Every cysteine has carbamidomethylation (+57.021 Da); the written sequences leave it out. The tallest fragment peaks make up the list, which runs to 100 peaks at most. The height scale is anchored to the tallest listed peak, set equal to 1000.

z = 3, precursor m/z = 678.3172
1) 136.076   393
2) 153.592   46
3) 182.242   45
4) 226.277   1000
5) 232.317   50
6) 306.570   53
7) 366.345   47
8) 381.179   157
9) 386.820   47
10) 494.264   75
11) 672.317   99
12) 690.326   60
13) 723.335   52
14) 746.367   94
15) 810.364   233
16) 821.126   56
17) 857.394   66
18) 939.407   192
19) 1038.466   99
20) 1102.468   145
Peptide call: VSLDTSSIQYESDNLM(ox)SK
Assignment confidence: 90%
Also possible: none close
Chemical formula: C84H137N21O35S
Monoisotopic mass: 2031.9307 Da
Intensity explained: 50%
Backbone bonds with an ion: 7 of 17
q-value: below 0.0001
Marked peaks:
immonium Y	136.076
y3	381.179
y4	494.264
b7	690.326
y6	723.335
y7-CH4SO	746.367
y7	810.364
y8	939.407
y9-CH4SO	1038.466
y9	1102.468

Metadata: Species listed for the study: Synechocystis sp. PCC 6803 and Chlamydomonas reinhardtii. Experimental condition: extract: co-immunoprecipitation eluate, in-gel trypsin digest. The protease used was trypsin. The peptide ions were fragmented by HCD.